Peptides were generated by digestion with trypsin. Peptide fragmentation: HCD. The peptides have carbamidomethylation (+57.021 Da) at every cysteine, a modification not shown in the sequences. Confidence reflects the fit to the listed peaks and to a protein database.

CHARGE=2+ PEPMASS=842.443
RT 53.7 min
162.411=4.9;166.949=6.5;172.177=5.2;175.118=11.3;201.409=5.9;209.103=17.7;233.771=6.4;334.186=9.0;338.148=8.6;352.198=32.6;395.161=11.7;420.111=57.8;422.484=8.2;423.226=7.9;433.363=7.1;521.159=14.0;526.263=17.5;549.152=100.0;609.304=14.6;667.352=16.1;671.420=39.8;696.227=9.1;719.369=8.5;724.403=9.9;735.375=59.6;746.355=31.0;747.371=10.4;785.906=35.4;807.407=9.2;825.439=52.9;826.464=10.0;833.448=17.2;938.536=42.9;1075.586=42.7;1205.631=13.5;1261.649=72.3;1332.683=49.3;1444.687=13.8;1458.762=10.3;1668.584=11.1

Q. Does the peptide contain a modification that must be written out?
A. No.

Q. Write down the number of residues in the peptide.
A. Residues: 15.

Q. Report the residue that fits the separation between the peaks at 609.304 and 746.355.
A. With a residue mass of 137.059, histidine (H) matches the gap of 137.051.

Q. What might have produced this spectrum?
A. ITHAGEHITVVTYSR (secure, 99%)

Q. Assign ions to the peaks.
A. 175.118 y1+; 209.103 internal-HA; 334.186 b3-H2O+; 352.198 b3+; 526.263 y4+; 609.304 b6+; 724.403 y6+; 735.375 y13++; 746.355 b7+; 785.906 y14++; 825.439 y7+; 833.448 parent-H2O++; 938.536 y8+; 1075.586 y9+; 1261.649 y11+; 1332.683 y12+